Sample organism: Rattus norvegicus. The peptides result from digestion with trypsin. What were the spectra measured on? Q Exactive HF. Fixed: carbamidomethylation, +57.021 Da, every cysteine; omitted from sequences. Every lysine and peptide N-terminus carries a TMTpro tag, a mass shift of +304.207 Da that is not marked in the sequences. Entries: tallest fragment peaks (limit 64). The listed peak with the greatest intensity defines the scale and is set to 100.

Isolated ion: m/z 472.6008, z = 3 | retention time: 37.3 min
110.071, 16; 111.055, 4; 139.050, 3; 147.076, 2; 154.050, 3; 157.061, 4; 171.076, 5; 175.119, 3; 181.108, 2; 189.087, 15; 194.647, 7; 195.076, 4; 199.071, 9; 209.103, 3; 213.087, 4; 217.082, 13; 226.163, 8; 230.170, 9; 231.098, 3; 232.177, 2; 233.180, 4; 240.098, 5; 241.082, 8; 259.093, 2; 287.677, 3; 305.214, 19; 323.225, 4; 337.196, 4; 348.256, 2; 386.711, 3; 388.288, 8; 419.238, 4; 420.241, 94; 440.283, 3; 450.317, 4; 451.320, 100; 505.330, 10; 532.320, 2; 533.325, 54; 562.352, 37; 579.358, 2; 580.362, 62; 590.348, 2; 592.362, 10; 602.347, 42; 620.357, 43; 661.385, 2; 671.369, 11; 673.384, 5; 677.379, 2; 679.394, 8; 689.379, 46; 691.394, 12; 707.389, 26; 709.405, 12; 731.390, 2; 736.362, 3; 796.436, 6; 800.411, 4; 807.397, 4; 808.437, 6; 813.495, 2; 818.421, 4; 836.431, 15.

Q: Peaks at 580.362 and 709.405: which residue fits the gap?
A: Measured gap 129.043 versus residue mass 129.043: a match to glutamate (E).

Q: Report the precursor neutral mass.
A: In daltons, 1414.781, from (m/z − 1.00728) × 3.

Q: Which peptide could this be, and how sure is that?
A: DLSSEEK, near certain

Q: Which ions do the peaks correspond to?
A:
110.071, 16 ?; 111.055, 4 ?; 139.050, 3 ?; 147.076, 2 ?; 154.050, 3 ?; 157.061, 4 ?; 171.076, 5 ?; 175.119, 3 ?; 181.108, 2 ?; 189.087, 15 internal-SE-CO; 194.647, 7 ?; 195.076, 4 ?; 199.071, 9 internal-SE-H2O; 209.103, 3 ?; 213.087, 4 ?; 217.082, 13 internal-SE; 226.163, 8 y1++; 230.170, 9 ?; 231.098, 3 internal-EE-CO; 232.177, 2 ?; 233.180, 4 ?; 240.098, 5 ?; 241.082, 8 internal-EE-H2O; 259.093, 2 internal-EE; 287.677, 3 ?; 305.214, 19 whole tag; 323.225, 4 ?; 337.196, 4 ?; 348.256, 2 ?; 386.711, 3 ?; 388.288, 8 ?; 419.238, 4 ?; 420.241, 94 b1+; 440.283, 3 ?; 450.317, 4 ?; 451.320, 100 y1+; 505.330, 10 a2+; 532.320, 2 ?; 533.325, 54 b2+; 562.352, 37 y2-H2O+; 579.358, 2 ?; 580.362, 62 y2+; 590.348, 2 ?; 592.362, 10 a3+; 602.347, 42 b3-H2O+; 620.357, 43 b3+; 661.385, 2 ?; 671.369, 11 ?; 673.384, 5 ?; 677.379, 2 ?; 679.394, 8 a4+; 689.379, 46 b4-H2O+; 691.394, 12 y3-H2O+; 707.389, 26 b4+; 709.405, 12 y3+; 731.390, 2 ?; 736.362, 3 ?; 796.436, 6 y4+; 800.411, 4 ?; 807.397, 4 ?; 808.437, 6 a5+; 813.495, 2 ?; 818.421, 4 b5-H2O+; 836.431, 15 b5+.

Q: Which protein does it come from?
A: Tetraspanin-2 (Tspan2, Q9JJW1), residues 44 to 50.

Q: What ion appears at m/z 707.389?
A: m/z 707.389 is identified as b4+, representing the first 4 residues (DLSS), charge 1+.

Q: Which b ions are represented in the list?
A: b1, b2, b3, b4 and b5.